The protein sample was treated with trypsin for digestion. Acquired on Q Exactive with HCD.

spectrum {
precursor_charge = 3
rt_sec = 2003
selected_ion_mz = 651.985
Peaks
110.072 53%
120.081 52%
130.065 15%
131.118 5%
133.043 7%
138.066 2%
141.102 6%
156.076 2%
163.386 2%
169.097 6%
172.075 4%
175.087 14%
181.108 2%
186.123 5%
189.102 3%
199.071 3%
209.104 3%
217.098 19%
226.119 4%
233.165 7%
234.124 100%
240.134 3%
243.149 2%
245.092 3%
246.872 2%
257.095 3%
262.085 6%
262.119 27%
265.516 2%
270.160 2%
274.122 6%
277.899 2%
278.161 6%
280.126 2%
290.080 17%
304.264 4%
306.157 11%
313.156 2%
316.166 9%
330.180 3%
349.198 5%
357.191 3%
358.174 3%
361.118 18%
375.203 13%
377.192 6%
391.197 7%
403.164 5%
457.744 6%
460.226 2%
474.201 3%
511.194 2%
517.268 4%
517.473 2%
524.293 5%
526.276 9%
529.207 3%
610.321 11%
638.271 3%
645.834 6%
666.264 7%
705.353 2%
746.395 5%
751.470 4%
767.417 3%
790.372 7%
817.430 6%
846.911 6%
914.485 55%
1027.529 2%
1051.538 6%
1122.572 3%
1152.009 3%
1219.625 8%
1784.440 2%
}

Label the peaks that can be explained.
y3+ 391.197; y6+ 746.395; y7+ 817.430; y8+ 914.485; y8++ 457.744; y9+ 1051.538; y9++ 526.276; y10+ 1122.572; y11+ 1219.625; y11++ 610.321; y12++ 645.834; y14++ 790.372; y15++ 846.911; b2+ 262.119; b3+ 375.203; b2-NH3+ 245.092; b3-H2O+ 357.191; b3-NH3+ 358.174; a2+ 234.124; int(AP-CO) 141.102; int(AP) 169.097; int(AH-CO) 181.108; int(AH) 209.104; int(PQ) 226.119; int(APA) 240.134; int(C[Carbamidomethyl]E-CO) 262.085; int(IC[Carbamidomethyl]) 274.122; int(C[Carbamidomethyl]E) 290.080; int(PAH) 306.157; int(C[Carbamidomethyl]EA) 361.118; int(APAH) 377.192; int(IC[Carbamidomethyl]E) 403.164; int(IC[Carbamidomethyl]EA) 474.201; int(PAAQR) 524.293; imm(H) 110.072; imm(F) 120.081; imm(C(cam)) 133.043

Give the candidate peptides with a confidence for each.
NFIC[Carbamidomethyl]EAPAHPAAQRPQF [99%]

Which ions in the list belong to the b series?
b2 and b3.